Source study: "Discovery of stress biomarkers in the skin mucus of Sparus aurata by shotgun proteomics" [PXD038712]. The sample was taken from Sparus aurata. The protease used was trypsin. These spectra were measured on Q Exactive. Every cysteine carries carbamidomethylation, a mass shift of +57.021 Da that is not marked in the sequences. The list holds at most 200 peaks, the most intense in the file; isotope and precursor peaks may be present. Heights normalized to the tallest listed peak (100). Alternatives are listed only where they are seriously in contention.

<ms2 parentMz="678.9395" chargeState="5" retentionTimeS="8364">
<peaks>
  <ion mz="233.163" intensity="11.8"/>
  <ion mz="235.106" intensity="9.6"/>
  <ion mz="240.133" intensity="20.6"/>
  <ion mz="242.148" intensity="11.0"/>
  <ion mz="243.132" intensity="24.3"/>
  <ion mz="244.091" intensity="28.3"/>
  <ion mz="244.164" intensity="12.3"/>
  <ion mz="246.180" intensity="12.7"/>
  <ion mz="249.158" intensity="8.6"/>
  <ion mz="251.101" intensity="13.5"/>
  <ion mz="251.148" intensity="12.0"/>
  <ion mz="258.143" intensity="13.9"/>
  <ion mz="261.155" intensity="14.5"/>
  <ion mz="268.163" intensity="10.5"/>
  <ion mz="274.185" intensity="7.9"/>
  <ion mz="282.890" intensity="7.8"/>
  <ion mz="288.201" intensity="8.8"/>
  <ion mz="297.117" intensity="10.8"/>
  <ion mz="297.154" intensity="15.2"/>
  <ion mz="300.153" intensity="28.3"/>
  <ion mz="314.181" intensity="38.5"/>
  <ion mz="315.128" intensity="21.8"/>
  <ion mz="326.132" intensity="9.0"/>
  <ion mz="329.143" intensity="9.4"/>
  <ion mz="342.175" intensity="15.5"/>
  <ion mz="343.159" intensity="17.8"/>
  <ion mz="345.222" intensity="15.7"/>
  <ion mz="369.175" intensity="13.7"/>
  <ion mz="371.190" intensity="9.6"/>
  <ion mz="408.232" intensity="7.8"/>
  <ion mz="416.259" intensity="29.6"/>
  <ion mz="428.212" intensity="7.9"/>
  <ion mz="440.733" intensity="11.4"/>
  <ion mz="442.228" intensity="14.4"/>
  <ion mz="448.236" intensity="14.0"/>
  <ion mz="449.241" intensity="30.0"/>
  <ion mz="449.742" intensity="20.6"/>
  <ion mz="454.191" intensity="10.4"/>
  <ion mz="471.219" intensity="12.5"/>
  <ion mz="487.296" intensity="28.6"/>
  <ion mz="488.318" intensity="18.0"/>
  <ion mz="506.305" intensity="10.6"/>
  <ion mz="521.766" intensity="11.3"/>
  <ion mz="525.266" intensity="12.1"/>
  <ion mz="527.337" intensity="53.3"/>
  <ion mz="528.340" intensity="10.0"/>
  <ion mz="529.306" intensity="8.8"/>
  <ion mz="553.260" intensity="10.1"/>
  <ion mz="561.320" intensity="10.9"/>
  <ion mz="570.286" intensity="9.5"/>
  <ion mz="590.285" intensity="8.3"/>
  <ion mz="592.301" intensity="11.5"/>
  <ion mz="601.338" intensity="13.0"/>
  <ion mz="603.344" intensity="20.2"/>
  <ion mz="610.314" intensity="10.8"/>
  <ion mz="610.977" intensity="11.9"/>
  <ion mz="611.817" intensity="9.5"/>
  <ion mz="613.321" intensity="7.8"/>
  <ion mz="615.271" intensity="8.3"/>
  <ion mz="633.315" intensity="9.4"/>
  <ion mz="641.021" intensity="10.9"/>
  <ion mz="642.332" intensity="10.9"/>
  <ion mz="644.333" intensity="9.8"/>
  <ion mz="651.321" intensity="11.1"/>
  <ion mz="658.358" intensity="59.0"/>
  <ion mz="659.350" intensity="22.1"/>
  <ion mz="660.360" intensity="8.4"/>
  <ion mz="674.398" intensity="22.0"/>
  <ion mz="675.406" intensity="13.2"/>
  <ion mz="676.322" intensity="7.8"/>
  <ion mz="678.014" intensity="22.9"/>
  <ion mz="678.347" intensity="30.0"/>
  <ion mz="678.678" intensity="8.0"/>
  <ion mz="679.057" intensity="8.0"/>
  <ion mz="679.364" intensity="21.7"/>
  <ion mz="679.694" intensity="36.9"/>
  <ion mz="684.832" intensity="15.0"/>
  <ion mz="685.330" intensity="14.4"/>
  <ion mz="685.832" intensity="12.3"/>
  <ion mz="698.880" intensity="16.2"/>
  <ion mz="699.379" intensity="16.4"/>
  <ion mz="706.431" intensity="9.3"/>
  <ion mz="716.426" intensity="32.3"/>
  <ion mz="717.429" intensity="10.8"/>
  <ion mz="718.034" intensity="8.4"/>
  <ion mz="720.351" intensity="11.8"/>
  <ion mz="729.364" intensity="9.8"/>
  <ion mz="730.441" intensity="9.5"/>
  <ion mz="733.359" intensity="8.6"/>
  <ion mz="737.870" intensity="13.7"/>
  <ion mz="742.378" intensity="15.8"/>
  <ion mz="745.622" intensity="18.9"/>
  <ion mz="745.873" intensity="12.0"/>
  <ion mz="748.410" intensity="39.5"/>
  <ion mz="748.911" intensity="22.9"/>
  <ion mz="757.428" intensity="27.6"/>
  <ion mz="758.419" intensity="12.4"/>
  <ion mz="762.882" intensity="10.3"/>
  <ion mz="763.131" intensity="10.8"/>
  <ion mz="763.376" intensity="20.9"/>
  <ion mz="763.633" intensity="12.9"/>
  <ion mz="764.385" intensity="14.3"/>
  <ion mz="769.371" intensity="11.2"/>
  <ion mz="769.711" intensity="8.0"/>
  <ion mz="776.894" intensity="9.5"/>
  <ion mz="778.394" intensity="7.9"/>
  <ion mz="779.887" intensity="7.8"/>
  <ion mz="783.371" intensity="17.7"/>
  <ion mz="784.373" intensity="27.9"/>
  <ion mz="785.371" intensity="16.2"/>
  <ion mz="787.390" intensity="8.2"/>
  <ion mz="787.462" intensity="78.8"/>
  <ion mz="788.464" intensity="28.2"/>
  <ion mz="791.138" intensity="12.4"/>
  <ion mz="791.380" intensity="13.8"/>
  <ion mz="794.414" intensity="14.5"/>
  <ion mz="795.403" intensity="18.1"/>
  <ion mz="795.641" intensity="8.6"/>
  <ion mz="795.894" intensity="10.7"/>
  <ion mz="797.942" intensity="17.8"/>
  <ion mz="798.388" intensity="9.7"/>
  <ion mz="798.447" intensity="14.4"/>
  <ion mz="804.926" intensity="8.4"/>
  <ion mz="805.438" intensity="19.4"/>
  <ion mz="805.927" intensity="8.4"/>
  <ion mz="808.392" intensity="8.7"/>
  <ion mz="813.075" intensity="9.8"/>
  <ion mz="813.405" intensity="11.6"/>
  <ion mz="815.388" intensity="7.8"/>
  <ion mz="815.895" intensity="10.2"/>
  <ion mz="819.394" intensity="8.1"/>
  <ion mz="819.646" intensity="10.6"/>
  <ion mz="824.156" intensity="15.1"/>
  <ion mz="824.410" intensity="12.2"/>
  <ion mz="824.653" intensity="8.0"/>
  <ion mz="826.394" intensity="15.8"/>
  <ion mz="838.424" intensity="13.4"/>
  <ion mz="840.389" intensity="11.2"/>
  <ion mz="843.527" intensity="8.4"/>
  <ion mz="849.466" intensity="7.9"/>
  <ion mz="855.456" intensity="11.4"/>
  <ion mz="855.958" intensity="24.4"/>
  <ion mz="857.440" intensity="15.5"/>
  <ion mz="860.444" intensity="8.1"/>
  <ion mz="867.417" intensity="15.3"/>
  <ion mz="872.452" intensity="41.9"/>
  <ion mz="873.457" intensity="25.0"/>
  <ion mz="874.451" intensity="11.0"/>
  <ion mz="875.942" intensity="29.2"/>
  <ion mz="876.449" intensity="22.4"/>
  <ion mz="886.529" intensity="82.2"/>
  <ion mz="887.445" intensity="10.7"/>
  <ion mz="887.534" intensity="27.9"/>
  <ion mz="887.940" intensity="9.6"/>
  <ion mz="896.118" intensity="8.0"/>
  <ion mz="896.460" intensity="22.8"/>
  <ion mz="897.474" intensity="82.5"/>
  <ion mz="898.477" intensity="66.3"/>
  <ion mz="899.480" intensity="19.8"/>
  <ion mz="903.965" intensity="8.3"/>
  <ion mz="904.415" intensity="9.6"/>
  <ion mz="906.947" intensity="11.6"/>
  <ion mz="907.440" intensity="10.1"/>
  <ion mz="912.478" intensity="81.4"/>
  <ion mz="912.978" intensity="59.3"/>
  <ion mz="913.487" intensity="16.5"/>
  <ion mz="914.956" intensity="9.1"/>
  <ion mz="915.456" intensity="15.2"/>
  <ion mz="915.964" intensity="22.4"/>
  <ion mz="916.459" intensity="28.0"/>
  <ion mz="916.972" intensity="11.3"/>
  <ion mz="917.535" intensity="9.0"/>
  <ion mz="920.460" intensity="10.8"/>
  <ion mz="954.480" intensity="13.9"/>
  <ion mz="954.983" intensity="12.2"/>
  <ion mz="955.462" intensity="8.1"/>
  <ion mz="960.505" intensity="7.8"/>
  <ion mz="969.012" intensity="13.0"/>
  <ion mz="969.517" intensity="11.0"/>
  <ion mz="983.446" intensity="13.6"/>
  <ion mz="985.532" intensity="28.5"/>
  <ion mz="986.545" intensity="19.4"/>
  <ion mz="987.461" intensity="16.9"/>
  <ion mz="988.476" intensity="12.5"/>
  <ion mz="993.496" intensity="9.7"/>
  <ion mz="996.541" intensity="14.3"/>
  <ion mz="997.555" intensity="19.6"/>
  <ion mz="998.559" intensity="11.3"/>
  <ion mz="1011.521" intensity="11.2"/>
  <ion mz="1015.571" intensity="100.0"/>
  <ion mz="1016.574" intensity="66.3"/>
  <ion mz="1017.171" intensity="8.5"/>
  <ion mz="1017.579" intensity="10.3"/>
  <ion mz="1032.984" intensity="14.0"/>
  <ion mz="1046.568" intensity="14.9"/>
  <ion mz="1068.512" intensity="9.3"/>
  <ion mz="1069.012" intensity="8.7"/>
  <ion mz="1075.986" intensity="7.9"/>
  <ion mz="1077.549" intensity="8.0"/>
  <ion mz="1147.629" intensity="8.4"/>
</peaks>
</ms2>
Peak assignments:
m/z 274.185: y2
m/z 345.222: y3
m/z 416.259: y4
m/z 487.296: y5
m/z 601.338: y6
m/z 658.358: y7
m/z 757.428: y8
m/z 872.452: y9
m/z 985.532: y10
m/z 857.440: y16^2+
m/z 954.480: y18^2+
m/z 718.034: y20^3+
m/z 896.118: y24^3+
m/z 343.159: b3
m/z 955.462: b8
m/z 428.212: y9-NH3^2+
m/z 804.926: y15-H2O^2+
m/z 326.132: b3-NH3
m/z 873.457: y9 M+1
m/z 896.460: y24^3+ M+1
m/z 954.983: y18^2+ M+1
Rank 1: VNEAYQHLFHMLGHSQQEQKLDVGNAAAVR
Confidence: 90%
Elemental formula: C147H228N46O45S
Calculated monoisotopic mass: 3389.6687 Da
Precursor error: -2.2 ppm
Explained intensity: 12%
Backbone bonds with an ion: 15 of 29
Protein's organism: Sparus aurata
Neutral mass: 3389.661 Da
Order taken from the database: V1-E3, A4-Q6, H7-L8, F9-H10, M11-L12, G13-H14, S15-K20, V29-R30